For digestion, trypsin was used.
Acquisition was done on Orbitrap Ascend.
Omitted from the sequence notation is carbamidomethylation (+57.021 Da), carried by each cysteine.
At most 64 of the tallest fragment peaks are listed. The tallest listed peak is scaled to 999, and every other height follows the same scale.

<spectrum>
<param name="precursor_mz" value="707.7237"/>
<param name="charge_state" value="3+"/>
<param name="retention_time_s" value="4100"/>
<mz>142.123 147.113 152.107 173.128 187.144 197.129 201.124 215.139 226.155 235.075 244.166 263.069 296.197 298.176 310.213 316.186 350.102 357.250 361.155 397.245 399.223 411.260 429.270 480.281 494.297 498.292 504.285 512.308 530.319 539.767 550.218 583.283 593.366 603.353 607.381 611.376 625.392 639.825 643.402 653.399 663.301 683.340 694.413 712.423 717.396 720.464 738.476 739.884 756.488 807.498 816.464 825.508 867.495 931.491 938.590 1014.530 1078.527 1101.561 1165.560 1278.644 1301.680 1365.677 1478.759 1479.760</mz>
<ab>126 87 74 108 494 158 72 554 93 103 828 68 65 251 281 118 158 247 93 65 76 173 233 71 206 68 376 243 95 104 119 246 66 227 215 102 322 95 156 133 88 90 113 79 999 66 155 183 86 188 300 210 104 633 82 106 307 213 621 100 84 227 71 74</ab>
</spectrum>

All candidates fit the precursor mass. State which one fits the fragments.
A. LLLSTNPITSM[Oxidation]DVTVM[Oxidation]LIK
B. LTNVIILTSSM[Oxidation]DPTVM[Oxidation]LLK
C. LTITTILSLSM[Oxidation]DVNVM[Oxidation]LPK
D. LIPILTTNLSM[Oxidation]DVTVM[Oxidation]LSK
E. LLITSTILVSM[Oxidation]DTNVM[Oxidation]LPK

Candidate C.

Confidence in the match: almost certain, 99%
Ions assigned: {"717.40": "y6", "244.17": "y2", "931.49": "y8", "1165.56": "y10", "215.14": "b2", "187.14": "a2", "504.29": "y4", "625.39": "b6-18", "1078.53": "y9", "816.46": "y7", "310.21": "b3-18", "298.18": "int TIT-18", "357.25": "y3", "583.28": "y10^2", "512.31": "b5-18", "429.27": "b4", "1365.68": "y12", "603.35": "y5", "1101.56": "y10-64", "825.51": "b8-18", "739.88": "y13^2", "411.26": "b4-18", "197.13": "b2-18", "350.10": "int SM[Oxidation]D", "643.40": "b6", "738.48": "b7-18", "653.40": "y6-64", "316.19": "int TIT", "173.13": "int LS-28", "1014.53": "y9-64", "539.77": "y9^2", "867.50": "y8-64", "235.08": "int SM[Oxidation]", "1278.64": "y11", "530.32": "b5", "639.83": "y11^2", "361.16": "int NVM[Oxidation]", "226.16": "y2-18", "683.34": "y12^2", "147.11": "y1", "756.49": "b7", "1301.68": "y12-64", "938.59": "b9-18", "1479.76": "y13 13C", "201.12": "int LS", "1478.76": "y13", "263.07": "int M[Oxidation]D"}